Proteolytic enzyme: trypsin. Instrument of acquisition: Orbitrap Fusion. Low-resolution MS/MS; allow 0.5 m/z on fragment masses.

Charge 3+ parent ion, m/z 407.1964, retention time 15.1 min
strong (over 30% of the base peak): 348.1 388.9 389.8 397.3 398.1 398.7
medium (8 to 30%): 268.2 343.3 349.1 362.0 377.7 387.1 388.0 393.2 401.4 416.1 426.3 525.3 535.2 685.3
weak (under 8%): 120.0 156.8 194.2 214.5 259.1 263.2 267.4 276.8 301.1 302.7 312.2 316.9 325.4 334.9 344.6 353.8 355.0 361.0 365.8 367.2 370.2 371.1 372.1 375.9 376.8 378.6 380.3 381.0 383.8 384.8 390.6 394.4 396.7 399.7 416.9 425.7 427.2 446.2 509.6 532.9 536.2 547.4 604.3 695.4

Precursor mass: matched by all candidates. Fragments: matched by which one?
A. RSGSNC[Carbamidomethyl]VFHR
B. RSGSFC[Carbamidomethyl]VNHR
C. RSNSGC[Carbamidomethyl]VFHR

Choose B, RSGSFC[Carbamidomethyl]VNHR. Totals of matched b and y ions: 7 for A, 16 for B and 4 for C.

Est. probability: 99%
Peak identities: 120.0 immonium F; 268.2 b5++; 301.1 b3; 312.2 y2; 343.3 y5++; 348.1 b6++; 370.2 b4-H2O; 388.0 b4; 388.9 b7-H2O++; 398.1 b7++; 401.4 p-H2O+++; 426.3 y3; 427.2 y3 isotope; 525.3 y4; 535.2 b5; 536.2 b5 isotope; 685.3 y5; 695.4 b6